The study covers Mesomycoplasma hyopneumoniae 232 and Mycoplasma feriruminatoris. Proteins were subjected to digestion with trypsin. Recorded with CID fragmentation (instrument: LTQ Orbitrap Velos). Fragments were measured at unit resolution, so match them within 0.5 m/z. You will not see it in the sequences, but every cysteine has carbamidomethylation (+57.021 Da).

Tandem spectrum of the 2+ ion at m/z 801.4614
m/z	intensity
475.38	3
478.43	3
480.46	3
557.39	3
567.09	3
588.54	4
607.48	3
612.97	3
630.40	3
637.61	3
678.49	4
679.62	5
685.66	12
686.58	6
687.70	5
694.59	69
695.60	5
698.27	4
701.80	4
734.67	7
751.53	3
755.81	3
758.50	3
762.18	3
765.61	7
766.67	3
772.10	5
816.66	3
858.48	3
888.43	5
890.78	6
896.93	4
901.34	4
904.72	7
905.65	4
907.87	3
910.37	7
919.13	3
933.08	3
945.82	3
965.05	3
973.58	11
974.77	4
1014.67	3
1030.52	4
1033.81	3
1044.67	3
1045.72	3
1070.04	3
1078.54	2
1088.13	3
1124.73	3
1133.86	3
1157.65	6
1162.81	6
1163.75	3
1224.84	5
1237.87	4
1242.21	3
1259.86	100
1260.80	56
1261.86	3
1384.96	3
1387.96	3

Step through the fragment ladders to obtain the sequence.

The neutral mass of the precursor (m/z 801.4614, 2+) is 1600.908 Da.

y fragments, read from the C-terminus, starting with one water and one proton (19.018):
y? 478.43: +459.41 = residues left unassigned
y? 607.48: +129.05 = E
y? 678.49: +71.01 = A
y? 904.72: +226.23 = a gap consistent with E + P, or L/I + L/I
y? 1033.81: +129.09 = E
y? 1162.81: +129.00 = E
y? 1259.86: +97.05 = P
y? 1387.96: +128.10 = K/Q
Remaining mass between the last y ion and MH+: 213.96 = a gap consistent with D + V, or L/I + T

We read the b series from the N-terminus, starting from a proton (1.007):
b? 1124.73: +1123.72 = residues left unassigned
b? 1237.87: +113.14 = L/I
b? 1384.96: +147.09 = F
Gap between the last b ion and the whole peptide (MH+, less water): 198.94 = a gap consistent with A + K/Q

The steps fix [213.96 Da](K/Q)PEE[226.23 Da]AELF[198.94 Da], where a mass stands for residues that they leave open. Any L could be I.

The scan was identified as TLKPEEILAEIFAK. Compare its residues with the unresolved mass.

TL accounts for the 213.96 gap (calc. 214.132).
IL accounts for the 226.23 gap (calc. 226.168).
AK accounts for the 198.94 gap (calc. 199.132).
Its calculated mass is 1600.908 Da, and the precursor gives 1600.908.

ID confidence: very strong, 99%
Identified fragments: y4 = 478.43; y5 = 607.48; y6 = 678.49; y8 = 904.72; y9 = 1033.81; y10 = 1162.81; y11 = 1259.86; y12 = 1387.96; y12^2 = 694.59; b10 = 1124.73; b11 = 1237.87; b12 = 1384.96; y12-18^2 = 685.66; y8 M+1 = 905.65; y10 M+1 = 1163.75; y11 M+1 = 1260.80